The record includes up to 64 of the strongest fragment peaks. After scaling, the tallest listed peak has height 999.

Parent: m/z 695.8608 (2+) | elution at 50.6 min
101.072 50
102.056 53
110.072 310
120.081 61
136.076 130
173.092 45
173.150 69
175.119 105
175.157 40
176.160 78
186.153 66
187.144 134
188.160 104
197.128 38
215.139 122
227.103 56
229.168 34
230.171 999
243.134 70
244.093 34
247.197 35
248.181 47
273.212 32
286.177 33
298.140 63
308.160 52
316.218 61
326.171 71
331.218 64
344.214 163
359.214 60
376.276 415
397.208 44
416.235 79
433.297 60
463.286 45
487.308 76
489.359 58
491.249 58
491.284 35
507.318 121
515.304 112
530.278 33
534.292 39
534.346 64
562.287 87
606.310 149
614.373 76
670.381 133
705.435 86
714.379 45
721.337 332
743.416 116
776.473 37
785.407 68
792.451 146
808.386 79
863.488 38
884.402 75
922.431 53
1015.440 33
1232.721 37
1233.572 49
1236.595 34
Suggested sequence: [TMT6plex]-NFDDYMK[TMT6plex]
Confidence: 0.99
Could also be: none
Monoisotopic mass: 1389.7004 Da; Precursor mass error: +4.8 ppm; Intensity explained: 46%; Bond coverage: 6 of 6; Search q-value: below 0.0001; Measured neutral mass: 1389.707 Da; Order taken from the database: none
What each peak is: 120.081 imm(F), 136.076 imm(Y), 230.171 tag ion, 316.218 a1, 344.214 b1, 376.276 y1, 463.286 a2, 491.284 b2, 507.318 y2, 606.310 b3, 670.381 y3, 721.337 b4, 785.407 y4, 884.402 b5, 1015.440 b6

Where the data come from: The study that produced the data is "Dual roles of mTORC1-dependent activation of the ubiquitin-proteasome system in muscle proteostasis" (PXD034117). Derived from Mus musculus. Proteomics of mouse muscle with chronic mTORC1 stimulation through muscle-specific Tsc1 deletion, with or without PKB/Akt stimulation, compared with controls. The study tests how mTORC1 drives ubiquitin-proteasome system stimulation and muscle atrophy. Conditions of this sample: material: skeletal muscle. Proteins were subjected to digestion with trypsin. Data acquired on Q Exactive HF.